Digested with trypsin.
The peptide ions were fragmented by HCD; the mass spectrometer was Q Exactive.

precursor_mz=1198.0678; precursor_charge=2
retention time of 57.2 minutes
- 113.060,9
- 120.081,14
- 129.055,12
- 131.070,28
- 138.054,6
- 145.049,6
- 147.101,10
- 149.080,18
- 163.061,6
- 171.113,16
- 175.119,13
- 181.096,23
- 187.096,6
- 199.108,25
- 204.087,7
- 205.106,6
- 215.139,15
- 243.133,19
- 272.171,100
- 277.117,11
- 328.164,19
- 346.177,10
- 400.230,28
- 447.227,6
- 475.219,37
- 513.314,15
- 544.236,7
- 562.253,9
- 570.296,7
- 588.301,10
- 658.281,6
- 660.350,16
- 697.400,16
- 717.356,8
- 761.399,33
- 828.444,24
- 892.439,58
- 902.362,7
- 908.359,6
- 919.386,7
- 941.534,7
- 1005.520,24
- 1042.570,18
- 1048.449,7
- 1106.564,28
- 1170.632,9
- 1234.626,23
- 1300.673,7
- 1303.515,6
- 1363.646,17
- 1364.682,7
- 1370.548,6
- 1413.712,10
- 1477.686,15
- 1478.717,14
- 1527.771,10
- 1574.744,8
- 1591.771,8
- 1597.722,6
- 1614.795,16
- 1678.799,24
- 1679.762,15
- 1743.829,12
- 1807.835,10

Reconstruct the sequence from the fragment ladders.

For the precursor at m/z 1198.0678 in charge state 2+, the neutral mass is 2394.121 Da.

y ladder, read from the C-terminal end, beginning with water plus a proton (19.018):
y1 175.119: +156.101 = R
y2 272.171: +97.052 = P
y3 400.230: +128.059 = Q
y4 513.314: +113.084 = L/I
y5 660.350: +147.036 = M(+15.99)
y6 761.399: +101.049 = T
y7 892.439: +131.040 = M
y8 1005.520: +113.081 = L/I
y9 1106.564: +101.044 = T
y10 1234.626: +128.062 = Q
y 1591.771: +357.145 = a stretch of undetermined residues
y 1678.799: +87.028 = S
y 1807.835: +129.036 = E
Gap from the last y ion to MH+: 587.29 = a stretch of undetermined residues

b ladder from the N-terminus, baseline proton = 1.007:
b2 243.133: +242.126 = a gap consistent with E + L/I, or K + N
b 588.301: +345.168 = a stretch of undetermined residues

Partial sequence: {242.126}{345.168}ES{357.145}QTLMTM(ox)LQPR. L is written for L/I.

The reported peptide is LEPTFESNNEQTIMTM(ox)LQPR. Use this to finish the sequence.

The gap of 242.126 is LE, calculated 242.127.
The gap of 345.168 is PTF, calculated 345.169.
The gap of 357.145 is NNE, calculated 357.128.
Whole peptide: calculated 2394.120 Da, measured 2394.121.

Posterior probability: 99%
Peak assignments: Imm-F = 120.081; int(PT-CO) = 171.113; y1 = 175.119; int(PT-H2O) = 181.096; int(PT) = 199.108; a2 = 215.139; b2 = 243.133; y2 = 272.171; int(FE) = 277.117; int(PTF-H2O) = 328.164; int(PTF) = 346.177; y3 = 400.230; int(TIMT) = 447.227; int(EPTF) = 475.219; y4 = 513.314; int(PTFES) = 562.253; b5-H2O = 570.296; b5 = 588.301; y5 = 660.350; y6-CH4SO = 697.400; y6 = 761.399; y7-CH4SO = 828.444; y7 = 892.439; y8 = 1005.520; y9-CH4SO = 1042.570; y9 = 1106.564; y10-CH4SO = 1170.632; y10 = 1234.626; y12-CH4SO = 1413.712; y13-NH3 = 1574.744; y13 = 1591.771; y14-CH4SO = 1614.795; y14 = 1678.799; y15-CH4SO = 1743.829; y15 = 1807.835